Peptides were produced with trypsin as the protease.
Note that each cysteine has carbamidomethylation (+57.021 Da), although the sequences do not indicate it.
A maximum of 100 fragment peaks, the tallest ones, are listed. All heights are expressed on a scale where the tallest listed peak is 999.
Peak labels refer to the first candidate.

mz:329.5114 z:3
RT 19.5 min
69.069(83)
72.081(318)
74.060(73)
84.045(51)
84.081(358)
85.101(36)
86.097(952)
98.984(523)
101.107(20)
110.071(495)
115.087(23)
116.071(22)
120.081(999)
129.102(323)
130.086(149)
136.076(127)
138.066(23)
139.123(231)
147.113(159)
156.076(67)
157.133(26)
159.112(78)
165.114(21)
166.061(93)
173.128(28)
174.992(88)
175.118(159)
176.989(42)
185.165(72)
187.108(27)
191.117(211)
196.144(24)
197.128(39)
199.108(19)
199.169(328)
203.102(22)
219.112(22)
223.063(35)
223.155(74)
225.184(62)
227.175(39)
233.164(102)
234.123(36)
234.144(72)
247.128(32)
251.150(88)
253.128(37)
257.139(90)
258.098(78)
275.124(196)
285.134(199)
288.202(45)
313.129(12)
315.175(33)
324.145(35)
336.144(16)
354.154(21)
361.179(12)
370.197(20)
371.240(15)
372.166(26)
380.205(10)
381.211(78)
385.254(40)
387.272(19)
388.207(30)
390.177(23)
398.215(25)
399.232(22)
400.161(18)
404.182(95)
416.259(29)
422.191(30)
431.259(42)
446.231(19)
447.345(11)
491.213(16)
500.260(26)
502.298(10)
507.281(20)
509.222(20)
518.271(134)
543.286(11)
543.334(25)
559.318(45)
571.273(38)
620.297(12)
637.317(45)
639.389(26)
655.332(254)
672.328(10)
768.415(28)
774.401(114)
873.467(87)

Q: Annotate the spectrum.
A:
- y1 +K, 147.113
- y1²⁺, 74.060
- y2 +S, 234.144
- y3 +F, 381.211
- y4 +H, 518.271
- y5 +H, 655.332
- y6 +I, 768.415
- b2 +AF, 219.112
- y1-H2O, 129.102
- y1-NH3, 130.086
- y4-H2O, 500.260
- y5-H2O, 637.317
- a2, 191.117
- int(IH-CO), 223.155
- int(HH-CO), 247.128
- int(IH), 251.150
- int(HF-CO), 257.139
- int(HH), 275.124
- int(HF), 285.134
- int(HFS-H2O), 354.154
- int(HFS), 372.166
- int(IHH), 388.207
- int(FIH), 398.215
- int(HHF), 422.191
- int(HHFS), 509.222
- imm K-NH3, 84.081
- imm L/I, 86.097
- imm K, 101.107
- imm H, 110.071
- imm F, 120.081

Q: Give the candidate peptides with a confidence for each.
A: AFIHHFSK [0.99]

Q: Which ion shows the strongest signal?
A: At m/z 120.081 the ion is imm F, which denotes the immonium ion of phenylalanine.

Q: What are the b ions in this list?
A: b2.